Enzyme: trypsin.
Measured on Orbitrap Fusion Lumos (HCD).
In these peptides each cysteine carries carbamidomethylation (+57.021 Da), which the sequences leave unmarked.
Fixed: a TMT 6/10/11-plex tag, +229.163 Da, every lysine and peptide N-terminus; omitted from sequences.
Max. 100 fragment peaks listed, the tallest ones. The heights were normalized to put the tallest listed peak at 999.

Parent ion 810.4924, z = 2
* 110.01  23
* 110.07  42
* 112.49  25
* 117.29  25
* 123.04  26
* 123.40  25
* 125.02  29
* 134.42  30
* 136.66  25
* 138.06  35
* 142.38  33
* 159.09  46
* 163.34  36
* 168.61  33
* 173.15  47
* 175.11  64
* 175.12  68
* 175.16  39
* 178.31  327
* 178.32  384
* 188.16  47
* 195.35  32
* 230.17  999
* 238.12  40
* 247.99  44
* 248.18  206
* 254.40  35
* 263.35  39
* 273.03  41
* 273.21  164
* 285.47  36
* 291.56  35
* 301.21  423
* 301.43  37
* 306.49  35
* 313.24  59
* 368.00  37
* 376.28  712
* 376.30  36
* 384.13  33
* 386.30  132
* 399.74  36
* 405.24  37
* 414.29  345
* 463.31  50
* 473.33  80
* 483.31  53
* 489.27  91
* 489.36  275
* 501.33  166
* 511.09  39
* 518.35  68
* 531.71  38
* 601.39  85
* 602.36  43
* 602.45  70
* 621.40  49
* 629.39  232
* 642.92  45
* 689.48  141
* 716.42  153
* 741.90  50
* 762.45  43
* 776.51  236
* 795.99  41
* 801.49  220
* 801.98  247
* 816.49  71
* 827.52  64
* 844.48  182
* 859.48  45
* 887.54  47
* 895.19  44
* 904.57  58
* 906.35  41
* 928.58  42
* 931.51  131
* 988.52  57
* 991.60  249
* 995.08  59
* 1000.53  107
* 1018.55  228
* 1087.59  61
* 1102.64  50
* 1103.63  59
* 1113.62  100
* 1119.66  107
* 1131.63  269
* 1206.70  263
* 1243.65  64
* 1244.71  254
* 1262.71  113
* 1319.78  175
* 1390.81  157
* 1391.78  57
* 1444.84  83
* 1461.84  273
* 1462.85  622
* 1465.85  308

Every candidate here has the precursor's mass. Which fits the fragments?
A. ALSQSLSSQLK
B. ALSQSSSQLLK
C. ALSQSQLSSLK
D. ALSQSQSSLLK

D, ALSQSQSSLLK. b and y ions with a match: 14 for A, 16 for B, 16 for C and 20 for D.

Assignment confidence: near certain, 99%
Peaks accounted for: 230.17 = tag ion, 273.21 = a1, 301.21 = b1, 376.28 = y1, 386.30 = a2, 414.29 = b2, 473.33 = a3, 483.31 = b3-H2O, 489.36 = y2, 501.33 = b3, 601.39 = a4, 602.45 = y3, 629.39 = b4, 689.48 = y4, 716.42 = b5, 776.51 = y5, 801.49 = p-H2O^2, 801.98 = p-NH3^2, 844.48 = b6, 887.54 = y6-NH3, 904.57 = y6, 931.51 = b7, 991.60 = y7, 1000.53 = b8-H2O, 1018.55 = b8, 1102.64 = y8-NH3, 1103.63 = a9, 1113.62 = b9-H2O, 1119.66 = y8, 1131.63 = b9, 1206.70 = y9, 1244.71 = b10, 1319.78 = y10